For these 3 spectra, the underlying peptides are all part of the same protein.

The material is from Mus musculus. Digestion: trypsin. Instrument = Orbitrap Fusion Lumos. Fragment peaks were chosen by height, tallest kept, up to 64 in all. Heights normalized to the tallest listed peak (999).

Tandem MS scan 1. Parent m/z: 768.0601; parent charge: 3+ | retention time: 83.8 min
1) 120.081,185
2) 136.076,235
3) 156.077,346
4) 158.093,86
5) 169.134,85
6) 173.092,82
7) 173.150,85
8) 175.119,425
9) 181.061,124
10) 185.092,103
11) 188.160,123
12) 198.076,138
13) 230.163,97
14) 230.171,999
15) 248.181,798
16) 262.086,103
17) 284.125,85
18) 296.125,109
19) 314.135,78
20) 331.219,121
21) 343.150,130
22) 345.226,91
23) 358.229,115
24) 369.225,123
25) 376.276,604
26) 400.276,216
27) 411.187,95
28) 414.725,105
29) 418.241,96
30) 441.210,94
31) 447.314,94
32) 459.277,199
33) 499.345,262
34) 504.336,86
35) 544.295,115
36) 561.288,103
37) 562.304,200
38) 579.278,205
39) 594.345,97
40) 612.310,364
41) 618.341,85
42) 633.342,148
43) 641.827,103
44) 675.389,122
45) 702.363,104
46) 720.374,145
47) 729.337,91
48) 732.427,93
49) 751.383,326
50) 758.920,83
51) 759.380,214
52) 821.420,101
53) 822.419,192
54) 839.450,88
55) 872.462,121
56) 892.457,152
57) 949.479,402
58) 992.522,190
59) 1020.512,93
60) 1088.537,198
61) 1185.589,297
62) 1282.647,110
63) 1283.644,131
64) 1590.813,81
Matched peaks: 230.171 = tag ion, 175.119 = y1, 949.479 = b9, 612.310 = y6, 1185.589 = y11, 759.380 = y7, 562.304 = b4, 1088.537 = y10, 992.522 = a10, 120.081 = F immonium, 892.457 = b8, 633.342 = b5, 720.374 = b6, 1283.644 = b13-H2O, 872.462 = y8, 544.295 = b4-H2O, 1282.647 = y12, 296.125 = PSE-H2O internal, 702.363 = b6-H2O, 641.827 = y12^2+, 821.420 = b7, 411.187 = PPSE internal, 441.210 = y4-NH3, 1020.512 = b10, 158.093 = y1-NH3, 284.125 = PGE internal, 314.135 = PSE internal
Match: [TMT6plex]-STGSASTAGAPPSELFPGPGER (prob. 98%)

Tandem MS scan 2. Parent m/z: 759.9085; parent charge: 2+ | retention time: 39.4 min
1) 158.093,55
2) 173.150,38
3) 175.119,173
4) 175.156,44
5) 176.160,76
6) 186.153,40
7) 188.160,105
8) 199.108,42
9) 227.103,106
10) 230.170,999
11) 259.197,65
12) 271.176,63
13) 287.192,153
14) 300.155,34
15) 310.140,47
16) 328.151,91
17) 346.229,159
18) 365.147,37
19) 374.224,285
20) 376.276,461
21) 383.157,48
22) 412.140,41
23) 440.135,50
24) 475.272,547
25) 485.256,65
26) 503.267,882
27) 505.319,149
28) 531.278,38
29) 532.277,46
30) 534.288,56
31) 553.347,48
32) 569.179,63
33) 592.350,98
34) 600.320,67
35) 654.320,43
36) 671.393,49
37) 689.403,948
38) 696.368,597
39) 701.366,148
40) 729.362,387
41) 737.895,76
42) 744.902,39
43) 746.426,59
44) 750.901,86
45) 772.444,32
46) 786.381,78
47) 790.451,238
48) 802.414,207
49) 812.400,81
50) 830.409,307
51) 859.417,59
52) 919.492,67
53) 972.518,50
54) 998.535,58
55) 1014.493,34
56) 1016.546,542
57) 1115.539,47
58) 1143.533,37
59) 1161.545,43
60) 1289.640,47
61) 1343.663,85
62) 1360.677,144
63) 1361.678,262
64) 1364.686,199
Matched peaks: 230.170 = tag ion, 689.403 = y4, 503.267 = b3, 475.272 = a3, 1016.546 = y7, 376.276 = y1, 729.362 = b5, 830.409 = b6, 374.224 = b2, 790.451 = y5, 802.414 = a6, 346.229 = a2, 287.192 = b1, 505.319 = y2, 701.366 = a5, 227.103 = EP internal, 592.350 = y3, 328.151 = PET internal, 750.901 = precursor-H2O^2+, 812.400 = b6-H2O, 600.320 = b4, 919.492 = y6, 485.256 = b3-H2O, 259.197 = a1, 998.535 = y7-H2O, 671.393 = y4-H2O, 1115.539 = a9, 310.140 = PET-H2O internal, 199.108 = TP internal, 1143.533 = b9, 1014.493 = b8, 772.444 = y5-H2O
Match: [TMT6plex]-GSEPETPSEK[TMT6plex] (prob. 99%)

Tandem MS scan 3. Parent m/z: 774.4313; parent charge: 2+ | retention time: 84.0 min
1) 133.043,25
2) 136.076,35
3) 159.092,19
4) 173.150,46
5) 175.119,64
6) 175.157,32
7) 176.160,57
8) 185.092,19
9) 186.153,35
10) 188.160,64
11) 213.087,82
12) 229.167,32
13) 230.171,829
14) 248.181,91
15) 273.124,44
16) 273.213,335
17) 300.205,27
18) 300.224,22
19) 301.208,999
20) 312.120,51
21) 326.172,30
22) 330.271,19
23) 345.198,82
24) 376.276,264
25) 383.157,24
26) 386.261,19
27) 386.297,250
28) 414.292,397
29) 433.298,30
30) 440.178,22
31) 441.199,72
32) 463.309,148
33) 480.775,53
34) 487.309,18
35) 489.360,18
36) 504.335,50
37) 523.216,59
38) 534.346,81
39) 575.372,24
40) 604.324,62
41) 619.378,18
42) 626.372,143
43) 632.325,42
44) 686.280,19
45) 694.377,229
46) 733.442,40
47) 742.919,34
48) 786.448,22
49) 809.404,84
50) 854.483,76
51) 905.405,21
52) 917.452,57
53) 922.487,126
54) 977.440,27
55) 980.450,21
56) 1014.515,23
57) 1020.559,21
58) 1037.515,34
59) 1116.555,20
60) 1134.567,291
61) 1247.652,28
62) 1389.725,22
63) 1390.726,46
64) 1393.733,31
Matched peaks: 301.208 = b1, 230.171 = tag ion, 414.292 = b2, 273.213 = a1, 1134.567 = y8, 376.276 = y1, 386.297 = a2, 694.377 = y4, 463.309 = y2, 626.372 = b4, 922.487 = y6, 809.404 = y5, 213.087 = PD internal, 534.346 = y3, 854.483 = b6, 441.199 = PDLD internal, 1037.515 = y7, 326.172 = IPD internal, 1247.652 = y9, 133.043 = C(cam) immonium, 1014.515 = b7, 1116.555 = y8-H2O, 185.092 = PD-CO internal
Match: [TMT6plex]-AIPDLDC[Carbamidomethyl]ASK[TMT6plex] (prob. 99%)

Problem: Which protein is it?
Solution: SRC kinase signaling inhibitor 1 (Srcin1, Q9QWI6).

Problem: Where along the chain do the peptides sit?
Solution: STGSASTAGAPPSELFPGPGER (595-616), GSEPETPSEK (657-666), AIPDLDCASK (1011-1020).

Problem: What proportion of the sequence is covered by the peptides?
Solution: 3% coverage, from 42 of 1250 residues.